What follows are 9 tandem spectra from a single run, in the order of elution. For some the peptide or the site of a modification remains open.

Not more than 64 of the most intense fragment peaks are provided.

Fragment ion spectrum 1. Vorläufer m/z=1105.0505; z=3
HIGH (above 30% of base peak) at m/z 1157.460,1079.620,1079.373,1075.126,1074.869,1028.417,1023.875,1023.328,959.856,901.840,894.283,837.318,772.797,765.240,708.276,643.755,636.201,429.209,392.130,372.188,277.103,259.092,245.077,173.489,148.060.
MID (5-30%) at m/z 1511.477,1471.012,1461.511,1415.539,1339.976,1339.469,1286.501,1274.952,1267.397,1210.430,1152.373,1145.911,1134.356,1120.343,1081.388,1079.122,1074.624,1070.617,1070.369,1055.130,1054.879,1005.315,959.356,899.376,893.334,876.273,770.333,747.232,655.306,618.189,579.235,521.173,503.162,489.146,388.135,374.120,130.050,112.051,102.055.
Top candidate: [+57.0215]-KNEPEDEEEEEEEEDEDEEEEDEDEE
Match confidence: moderate
Alternatives: K[+57.0215]NEPEDEEEEEEEEDEDEEEEDEDEE (very weak)
The site of the modification is ambiguous.
Ion assignments for the leading candidate: [(102.055, "imm. E"), (130.050, "y1-H2O"), (148.060, "y1"), (245.077, "ED internal"), (259.092, "y2-H2O"), (277.103, "y2"), (374.120, "y3-H2O"), (388.135, "EEE internal"), (392.130, "y3"), (429.209, "b3"), (489.146, "EDED internal"), (503.162, "y4-H2O"), (521.173, "y4"), (579.235, "b9++"), (618.189, "y5-H2O"), (636.201, "y5"), (643.755, "b10++"), (655.306, "b5"), (708.276, "b11++"), (747.232, "y6-H2O"), (765.240, "y6"), (770.333, "b6"), (772.797, "b12++"), (837.318, "b13++"), (876.273, "y7-H2O"), (893.334, "b14-NH3++"), (894.283, "y7"), (899.376, "b7"), (901.840, "b14++"), (959.356, "b15++"), (959.856, "b15++ isotope"), (1005.315, "y8-H2O"), (1023.328, "y8"), (1023.875, "b16++"), (1028.417, "b8"), (1081.388, "b17++"), (1134.356, "y9-H2O"), (1145.911, "b18++"), (1152.373, "y9"), (1157.460, "b9"), (1210.430, "b19++"), (1267.397, "y10"), (1274.952, "b20++"), (1286.501, "b10"), (1339.469, "b21++"), (1339.976, "b21++ isotope"), (1415.539, "b11"), (1461.511, "b23++"), (1511.477, "y12")]

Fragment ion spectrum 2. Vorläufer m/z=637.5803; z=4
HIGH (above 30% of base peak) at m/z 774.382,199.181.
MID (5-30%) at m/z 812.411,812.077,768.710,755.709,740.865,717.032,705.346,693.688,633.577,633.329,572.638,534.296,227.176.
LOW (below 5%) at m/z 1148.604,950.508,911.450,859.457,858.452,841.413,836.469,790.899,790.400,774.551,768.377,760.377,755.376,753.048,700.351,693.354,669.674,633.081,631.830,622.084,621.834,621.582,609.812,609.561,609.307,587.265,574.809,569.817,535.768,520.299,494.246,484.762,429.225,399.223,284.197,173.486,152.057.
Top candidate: LIGDAAK[+57.0215]NQVAM[+15.9949]NPTNTVFDAKR
Match confidence: strong
Alternatives: none in contention
Molecular formula: C108H179N33O36S | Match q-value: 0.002 | Order not shown by the fragments: N8-Q9, P14-T15, T17-R23
Ion assignments: [(199.181, "a2"), (227.176, "b2"), (284.197, "b3"), (399.223, "b4"), (484.762, "b9++"), (494.246, "y13+++"), (534.296, "b10++"), (569.817, "b11++"), (574.809, "y10++"), (609.307, "y22++++"), (609.561, "y22++++ isotope"), (609.812, "y22++++ 2nd isotope"), (621.582, "p-CH4SO++++"), (621.834, "p-CH4SO++++ isotope"), (622.084, "p-CH4SO++++ 2nd isotope"), (631.830, "y11++"), (633.081, "p-H2O++++"), (633.329, "p-NH3++++"), (633.577, "p-NH3++++ isotope"), (669.674, "y17+++"), (693.354, "y18+++"), (693.688, "y18+++ isotope"), (700.351, "b13++"), (705.346, "y12++"), (717.032, "y19+++"), (740.865, "y13++"), (755.376, "y20+++"), (755.709, "y20+++ isotope"), (774.382, "y21+++"), (790.400, "y14++"), (790.899, "y14++ isotope"), (812.077, "y22+++"), (812.411, "y22+++ isotope"), (836.469, "y7"), (911.450, "y16++"), (950.508, "y8"), (1148.604, "y10")]

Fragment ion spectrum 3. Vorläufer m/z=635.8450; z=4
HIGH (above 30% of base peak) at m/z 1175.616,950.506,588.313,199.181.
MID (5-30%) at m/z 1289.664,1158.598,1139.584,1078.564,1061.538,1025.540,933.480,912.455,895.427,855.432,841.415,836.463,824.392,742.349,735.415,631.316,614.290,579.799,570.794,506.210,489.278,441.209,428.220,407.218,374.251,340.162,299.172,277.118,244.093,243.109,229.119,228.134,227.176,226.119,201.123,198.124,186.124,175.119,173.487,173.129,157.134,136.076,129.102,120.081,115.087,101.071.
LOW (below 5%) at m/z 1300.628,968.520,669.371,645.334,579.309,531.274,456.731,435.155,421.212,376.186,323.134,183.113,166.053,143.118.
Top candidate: LIGDAAK[+57.0215]NQVALNPQNTVFDAKR
Match confidence: weak
Alternatives: [+57.0215]-LIGDAAKNQVALNPQNTVFDAKR (very weak); LIGD[+57.0215]AAKNQVALNPQNTVFDAKR (very weak)
The site of the modification is ambiguous.
Ion assignments for the leading candidate: [(101.071, "imm. Q"), (120.081, "imm. F"), (173.129, "TV-CO internal"), (175.119, "y1"), (183.113, "TV-H2O internal"), (198.124, "PQ-CO internal"), (199.181, "a2"), (201.123, "TV internal"), (226.119, "PQ internal"), (227.176, "b2"), (228.134, "QV internal"), (243.109, "NQ internal"), (244.093, "GDA internal"), (299.172, "QVA internal"), (340.162, "NPQ internal"), (374.251, "y3"), (441.209, "PQNT internal"), (489.278, "y4"), (531.274, "y9-NH3++"), (579.309, "y10-H2O++"), (579.799, "y10-NH3++"), (588.313, "y10++"), (645.334, "y11++"), (735.415, "y6"), (836.463, "y7"), (933.480, "y8-NH3"), (950.506, "y8"), (968.520, "b9"), (1061.538, "y9-NH3"), (1078.564, "y9"), (1158.598, "y10-NH3"), (1175.616, "y10"), (1289.664, "y11")]

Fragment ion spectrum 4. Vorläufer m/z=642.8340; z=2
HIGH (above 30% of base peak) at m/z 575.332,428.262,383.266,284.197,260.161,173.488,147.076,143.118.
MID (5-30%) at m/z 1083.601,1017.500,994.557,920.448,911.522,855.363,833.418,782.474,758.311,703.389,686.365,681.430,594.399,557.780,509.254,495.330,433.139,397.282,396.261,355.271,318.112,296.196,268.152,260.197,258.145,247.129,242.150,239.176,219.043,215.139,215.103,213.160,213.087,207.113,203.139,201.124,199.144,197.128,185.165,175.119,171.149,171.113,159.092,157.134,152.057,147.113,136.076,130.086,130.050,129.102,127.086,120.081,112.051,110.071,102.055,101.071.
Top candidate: GLPPSGSWQDLK
Match confidence: very strong
Alternatives: none in contention
Molecular formula: C58H89N15O18 | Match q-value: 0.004 | Termini: one end was not made by the enzyme | Order not shown by the fragments: G1-L2, G6-D10
Ion assignments: [(101.071, "imm. Q"), (129.102, "y1-H2O"), (130.086, "y1-NH3"), (143.118, "a2"), (147.113, "y1"), (159.092, "imm. W"), (171.113, "b2"), (260.197, "y2"), (509.254, "y9++"), (557.780, "y10++"), (833.418, "y7"), (920.448, "y8"), (1017.500, "y9")]

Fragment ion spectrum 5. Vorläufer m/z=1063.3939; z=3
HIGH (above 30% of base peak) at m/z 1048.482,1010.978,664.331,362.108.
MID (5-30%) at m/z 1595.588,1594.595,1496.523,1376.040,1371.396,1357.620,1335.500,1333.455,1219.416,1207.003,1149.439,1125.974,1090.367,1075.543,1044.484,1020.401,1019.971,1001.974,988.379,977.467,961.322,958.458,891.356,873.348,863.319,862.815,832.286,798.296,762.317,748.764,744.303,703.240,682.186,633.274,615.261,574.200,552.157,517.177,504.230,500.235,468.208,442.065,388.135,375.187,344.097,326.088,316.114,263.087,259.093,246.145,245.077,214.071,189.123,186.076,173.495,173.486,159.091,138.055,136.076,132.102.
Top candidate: EEIQDEEDDDDYVEEGEEEEEEEEGGL
Match confidence: very strong
Alternatives: none in contention
Molecular formula: C127H182N28O68 | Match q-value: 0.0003 | Termini: one end was not made by the enzyme | Order not shown by the fragments: I3-Q4, G16-E17
Ion assignments: [(132.102, "y1"), (136.076, "imm. Y"), (189.123, "y2"), (246.145, "y3"), (259.093, "b2"), (316.114, "EEG internal"), (375.187, "y4"), (388.135, "EEE internal"), (500.235, "b4"), (504.230, "y5"), (517.177, "EEEE internal"), (615.261, "b5"), (633.274, "y6"), (744.303, "b6"), (762.317, "y7"), (873.348, "b7"), (891.356, "y8"), (988.379, "b8"), (1020.401, "y9"), (1149.439, "y10"), (1333.455, "b11"), (1335.500, "y12"), (1496.523, "b12"), (1594.595, "p++"), (1595.588, "b13")]

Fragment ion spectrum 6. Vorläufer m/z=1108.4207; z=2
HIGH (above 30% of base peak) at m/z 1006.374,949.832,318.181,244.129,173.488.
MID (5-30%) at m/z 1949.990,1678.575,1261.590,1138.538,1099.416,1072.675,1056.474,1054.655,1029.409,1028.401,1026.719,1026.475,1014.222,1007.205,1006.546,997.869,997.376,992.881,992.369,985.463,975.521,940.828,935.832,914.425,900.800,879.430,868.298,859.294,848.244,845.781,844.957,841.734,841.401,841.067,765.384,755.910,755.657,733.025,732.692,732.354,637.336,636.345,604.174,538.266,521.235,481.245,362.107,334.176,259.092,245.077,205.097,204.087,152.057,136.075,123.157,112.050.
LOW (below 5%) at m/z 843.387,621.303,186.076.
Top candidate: EDDEDEDDDKEDEVGYIW
Match confidence: very strong
Alternatives: none in contention
Molecular formula: C92H126N20O44 | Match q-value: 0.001 | Termini: one end was not made by the enzyme | Order not shown by the fragments: E1-D2, D3-D5, E6-D7, K10-E13
Ion assignments: [(136.075, "imm. Y"), (205.097, "y1"), (244.129, "DK internal"), (245.077, "b2"), (318.181, "y2"), (334.176, "GYI internal"), (481.245, "y3"), (538.266, "y4"), (604.174, "b5"), (637.336, "y5"), (848.244, "b7"), (859.294, "b15-H2O++"), (868.298, "b15++"), (940.828, "b16-H2O++"), (949.832, "b16++"), (997.376, "b17-H2O++"), (997.869, "b17-NH3++"), (1006.374, "b17++"), (1099.416, "p-H2O++"), (1138.538, "y9"), (1678.575, "b14")]

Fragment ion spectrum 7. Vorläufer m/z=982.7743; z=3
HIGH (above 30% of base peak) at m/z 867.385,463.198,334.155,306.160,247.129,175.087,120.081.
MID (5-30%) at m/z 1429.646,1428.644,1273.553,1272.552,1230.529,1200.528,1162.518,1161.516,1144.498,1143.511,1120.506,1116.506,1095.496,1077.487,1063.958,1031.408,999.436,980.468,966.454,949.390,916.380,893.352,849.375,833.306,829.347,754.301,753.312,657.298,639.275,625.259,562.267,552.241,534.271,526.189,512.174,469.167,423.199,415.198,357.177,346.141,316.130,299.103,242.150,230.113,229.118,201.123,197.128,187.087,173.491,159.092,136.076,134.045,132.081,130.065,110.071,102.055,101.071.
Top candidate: FWEVISDEHGIDPTGTYHGDSDLQLD
Match confidence: strong
Alternatives: none in contention
Molecular formula: C130H184N32O47 | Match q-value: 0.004 | Termini: one end was not made by the enzyme | Order not shown by the fragments: F1-W2, I5-H9, I11-D12, P13-Y17, H18-Q24
Ion assignments: [(101.071, "imm. Q"), (102.055, "imm. E"), (110.071, "imm. H"), (120.081, "imm. F"), (134.045, "y1"), (136.076, "imm. Y"), (159.092, "imm. W"), (201.123, "IS internal"), (229.118, "y2-H2O"), (242.150, "LQ internal"), (247.129, "y2"), (306.160, "a2"), (316.130, "WE internal"), (334.155, "b2"), (357.177, "y3-H2O"), (415.198, "WEV internal"), (423.199, "HGID internal"), (463.198, "b3"), (469.167, "SDEH internal"), (534.271, "a4"), (562.267, "b4"), (657.298, "PTGTYH internal"), (999.436, "y9"), (1143.511, "b9"), (1144.498, "y10-H2O"), (1200.528, "b10"), (1428.644, "b12"), (1429.646, "b12 isotope")]

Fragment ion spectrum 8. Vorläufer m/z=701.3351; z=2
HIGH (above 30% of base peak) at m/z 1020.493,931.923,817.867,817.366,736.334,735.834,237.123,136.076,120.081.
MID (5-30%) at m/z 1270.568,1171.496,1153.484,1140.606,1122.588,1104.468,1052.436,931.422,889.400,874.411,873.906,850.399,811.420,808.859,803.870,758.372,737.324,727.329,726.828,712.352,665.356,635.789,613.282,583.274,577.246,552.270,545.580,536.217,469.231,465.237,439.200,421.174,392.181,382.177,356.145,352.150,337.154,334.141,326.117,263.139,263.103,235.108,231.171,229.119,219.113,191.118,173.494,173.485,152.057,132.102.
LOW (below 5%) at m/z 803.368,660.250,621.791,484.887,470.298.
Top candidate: AFYPEEISSM[+15.9949]VL
Match confidence: very strong
Alternatives: none in contention
Molecular formula: C64H96N12O21S | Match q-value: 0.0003 | Termini: one end was not made by the enzyme | Order not shown by the fragments: A1-F2, P4-E6, S9-M10
Ion assignments: [(120.081, "imm. F"), (132.102, "y1"), (136.076, "imm. Y"), (191.118, "a2"), (219.113, "b2"), (231.171, "y2"), (334.141, "SM[+15.9949]V internal"), (356.145, "PEE internal"), (382.177, "b3"), (421.174, "SSM[+15.9949]V internal"), (465.237, "y4"), (469.231, "PEEI internal"), (552.270, "y5"), (665.356, "y6"), (850.399, "b7"), (1020.493, "y9"), (1153.484, "b10-H2O"), (1171.496, "b10"), (1270.568, "b11")]

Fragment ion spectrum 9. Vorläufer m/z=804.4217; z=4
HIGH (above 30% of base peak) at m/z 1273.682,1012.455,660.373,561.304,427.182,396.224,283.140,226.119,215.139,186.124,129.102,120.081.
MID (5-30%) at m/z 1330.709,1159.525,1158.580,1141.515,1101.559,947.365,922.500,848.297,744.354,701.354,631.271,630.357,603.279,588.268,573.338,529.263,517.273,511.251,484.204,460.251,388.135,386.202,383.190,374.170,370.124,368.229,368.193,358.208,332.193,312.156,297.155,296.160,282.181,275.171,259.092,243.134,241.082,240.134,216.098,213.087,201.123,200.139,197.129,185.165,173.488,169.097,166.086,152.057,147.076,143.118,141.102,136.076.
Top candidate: ELASQPDVDGFLVGGASLKPEFVDIINAK[+57.0215]Q
Match confidence: very weak
Alternatives: ELASQPDVDGFLVGGASLK[+57.0215]PEFVDIINAKQ (very weak)
The site of the modification is ambiguous.
Ion assignments for the leading candidate: [(120.081, "imm. F"), (147.076, "y1"), (215.139, "a2"), (216.098, "GAS internal"), (243.134, "b2"), (296.160, "b3-H2O"), (312.156, "PDV internal"), (332.193, "y2"), (374.170, "PEF internal"), (383.190, "b4-H2O"), (386.202, "y3-NH3"), (427.182, "PDVD internal"), (484.204, "PDVDG internal"), (511.251, "b5-H2O"), (517.273, "y4"), (529.263, "b5"), (588.268, "PEFVD internal"), (630.357, "y5"), (631.271, "PDVDGF internal"), (701.354, "PEFVDI internal"), (922.500, "y17++"), (1012.455, "b10"), (1141.515, "b11-H2O"), (1159.525, "b11"), (1330.709, "y11")]

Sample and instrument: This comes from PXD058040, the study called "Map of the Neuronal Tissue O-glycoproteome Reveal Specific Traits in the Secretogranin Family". In terms of species, the sample is from Homo sapiens. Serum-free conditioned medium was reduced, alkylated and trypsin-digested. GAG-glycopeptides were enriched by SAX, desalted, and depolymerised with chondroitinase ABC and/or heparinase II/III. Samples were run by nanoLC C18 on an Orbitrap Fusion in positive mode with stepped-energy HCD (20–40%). Experimental condition: strain: SH-SY5Y; material: conditioned culture medium (secretome); genotype: wild type; medium: serum-free RPMI. The peptides come from proteins digested with trypsin. Acquisition: HCD on Orbitrap Fusion.